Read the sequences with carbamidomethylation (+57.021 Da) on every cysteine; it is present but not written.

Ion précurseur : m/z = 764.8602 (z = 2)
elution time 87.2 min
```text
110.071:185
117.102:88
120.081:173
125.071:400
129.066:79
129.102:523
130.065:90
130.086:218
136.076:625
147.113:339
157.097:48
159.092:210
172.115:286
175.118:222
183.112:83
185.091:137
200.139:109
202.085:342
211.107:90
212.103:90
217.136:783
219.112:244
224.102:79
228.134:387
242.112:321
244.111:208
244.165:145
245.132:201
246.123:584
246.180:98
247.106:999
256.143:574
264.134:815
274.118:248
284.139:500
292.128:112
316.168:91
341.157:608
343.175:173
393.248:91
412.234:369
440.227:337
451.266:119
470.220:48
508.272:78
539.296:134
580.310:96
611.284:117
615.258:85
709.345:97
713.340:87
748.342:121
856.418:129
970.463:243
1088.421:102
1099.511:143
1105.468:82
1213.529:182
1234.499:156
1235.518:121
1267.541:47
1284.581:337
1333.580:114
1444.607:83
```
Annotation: y1 at 175.118, y3 at 451.266, y4 at 580.310, y5 at 709.345, y6 at 856.418, y7 at 970.463, y8 at 1099.511, y9 at 1213.529, y10 at 1284.581, b2 at 245.132, b3 at 316.168, y10-NH3 at 1267.541, a2 at 217.136, imm F at 120.081, imm Y at 136.076
Proposed sequence: MLANENFEEYLR (high)
Mods: none | Mass error: +2.0 ppm | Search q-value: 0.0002 | Organism: Felis catus | Precursor neutral mass: 1527.706 Da | Residues the ladder does not order: M1-L2, Y10-L11

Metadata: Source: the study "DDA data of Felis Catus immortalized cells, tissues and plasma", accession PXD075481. Species of origin: Felis catus. The sample: material: brain tissue; health: healthy. Digestion enzyme: trypsin. Instrument: Q Exactive HF (fragmentation by HCD).